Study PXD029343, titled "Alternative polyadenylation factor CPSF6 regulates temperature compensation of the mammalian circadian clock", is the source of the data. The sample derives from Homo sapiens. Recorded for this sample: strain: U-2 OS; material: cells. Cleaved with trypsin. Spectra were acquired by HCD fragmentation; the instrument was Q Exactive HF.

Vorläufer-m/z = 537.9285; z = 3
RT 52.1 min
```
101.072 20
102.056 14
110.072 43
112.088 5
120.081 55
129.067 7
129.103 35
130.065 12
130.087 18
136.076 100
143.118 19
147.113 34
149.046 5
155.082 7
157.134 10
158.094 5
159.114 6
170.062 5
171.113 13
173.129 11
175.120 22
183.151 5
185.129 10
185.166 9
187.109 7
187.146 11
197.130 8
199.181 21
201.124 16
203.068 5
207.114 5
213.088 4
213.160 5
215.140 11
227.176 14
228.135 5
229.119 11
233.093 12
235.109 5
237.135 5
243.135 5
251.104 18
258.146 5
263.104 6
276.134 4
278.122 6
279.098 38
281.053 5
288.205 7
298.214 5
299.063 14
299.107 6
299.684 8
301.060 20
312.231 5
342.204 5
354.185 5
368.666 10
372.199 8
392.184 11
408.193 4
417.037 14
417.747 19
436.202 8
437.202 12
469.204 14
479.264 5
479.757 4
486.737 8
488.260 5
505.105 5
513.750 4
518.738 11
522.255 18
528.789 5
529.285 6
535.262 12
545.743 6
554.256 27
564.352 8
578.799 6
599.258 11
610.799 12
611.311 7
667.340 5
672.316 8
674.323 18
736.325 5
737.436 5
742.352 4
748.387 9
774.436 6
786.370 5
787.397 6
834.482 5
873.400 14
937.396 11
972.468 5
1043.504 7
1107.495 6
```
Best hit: YDLIAVSNHYGGM[+15.9949]R
Certainty: 99%
PTMs: oxidation on M13; Chemical formula: C70H106N20O22S; Calculated mass: 1610.7511 Da; Precursor mass error: +7.8 ppm; Share of listed intensity explained: 41%; Bond coverage: 9 of 13; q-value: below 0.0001; Observed mass: 1610.764 Da
Identified fragments:
175.120 y1 +R
436.202 y4 +GGM[+15.9949]
599.258 y5 +Y
736.325 y6 +H
368.666 y6++
937.396 y8 +SN
469.204 y8++
518.738 y9++ +V
1107.495 y10 +A
554.256 y10++
610.799 y11++ +I
667.340 y12++ +L
279.098 b2 +YD
392.184 b3 +L
158.094 y1-NH3
372.199 y4-CH4SO
535.262 y5-CH4SO
786.370 y7-CH4SO
873.400 y8-CH4SO
437.202 y8-CH4SO++
972.468 y9-CH4SO
486.737 y9-CH4SO++
1043.504 y10-CH4SO
522.255 y10-CH4SO++
545.743 y10-NH3++
578.799 y11-CH4SO++
251.104 a2
258.146 internal AVS
298.214 internal LIA
342.204 internal DLI
110.072 imm. H
112.088 imm. R-NH3
136.076 imm. Y